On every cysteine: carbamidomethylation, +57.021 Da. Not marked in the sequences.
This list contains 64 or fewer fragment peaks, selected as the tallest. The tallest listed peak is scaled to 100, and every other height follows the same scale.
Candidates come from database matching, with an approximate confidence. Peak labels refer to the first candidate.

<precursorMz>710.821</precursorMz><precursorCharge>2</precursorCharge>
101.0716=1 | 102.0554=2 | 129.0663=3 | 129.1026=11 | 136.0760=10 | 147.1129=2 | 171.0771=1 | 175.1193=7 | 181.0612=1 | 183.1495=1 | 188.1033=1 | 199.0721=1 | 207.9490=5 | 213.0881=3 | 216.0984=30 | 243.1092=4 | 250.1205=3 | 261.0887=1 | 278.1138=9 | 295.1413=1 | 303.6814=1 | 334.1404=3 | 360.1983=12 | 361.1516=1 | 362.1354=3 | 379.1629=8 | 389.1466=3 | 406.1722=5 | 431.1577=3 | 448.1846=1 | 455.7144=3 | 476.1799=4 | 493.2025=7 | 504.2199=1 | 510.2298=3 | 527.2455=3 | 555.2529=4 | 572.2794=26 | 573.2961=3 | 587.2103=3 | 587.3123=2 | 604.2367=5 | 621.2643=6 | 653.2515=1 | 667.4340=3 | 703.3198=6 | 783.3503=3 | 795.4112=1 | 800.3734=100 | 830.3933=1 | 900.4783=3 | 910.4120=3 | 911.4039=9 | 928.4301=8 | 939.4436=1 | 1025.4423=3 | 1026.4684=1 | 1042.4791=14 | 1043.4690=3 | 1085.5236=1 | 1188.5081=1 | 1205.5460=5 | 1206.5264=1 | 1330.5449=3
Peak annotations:
* 175.1193 = y1
* 360.1983 = y3
* 572.2794 = y5
* 703.3198 = y6
* 800.3734 = y7
* 928.4301 = y8
* 1042.4791 = y9
* 1205.5460 = y10
* 216.0984 = b2
* 379.1629 = b3
* 493.2025 = b4
* 621.2643 = b5
* 555.2529 = y5-NH3
* 783.3503 = y7-NH3
* 910.4120 = y8-H2O
* 911.4039 = y8-NH3
* 455.7144 = y8-H2O^2
* 1025.4423 = y9-NH3
* 1188.5081 = y10-NH3
* 199.0721 = b2-NH3
* 361.1516 = b3-H2O
* 362.1354 = b3-NH3
* 476.1799 = b4-NH3
* 604.2367 = b5-NH3
* 188.1033 = a2
* 213.0881 = internal PD
* 243.1092 = internal NQ
* 250.1205 = internal NY-CO
* 278.1138 = internal NY
* 406.1722 = internal YNQ
* 101.0716 = Imm-Q
* 136.0760 = Imm-Y
Leading candidate: TNYNQPMPDNAR (confidence 0.99)
Mods: none; Calculated monoisotopic mass: 1419.6201 Da; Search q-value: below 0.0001; Order taken from the database: T1-N2, P8-D9, N10-A11

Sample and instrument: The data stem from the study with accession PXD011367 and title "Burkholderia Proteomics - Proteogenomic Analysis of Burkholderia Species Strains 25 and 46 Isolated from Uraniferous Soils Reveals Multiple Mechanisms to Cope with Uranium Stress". Sampled organism(s): Burkholderia sp. H5.7(2011). Sample details: strain: SRS-46; genome: SAMN08567954; material: cells; treatment: untreated (no uranium); dose: 0 µM uranium; time: 1 day; medium: 4 M medium with 0.04% yeast extract. The protease here was trypsin. Spectrometer: Q Exactive.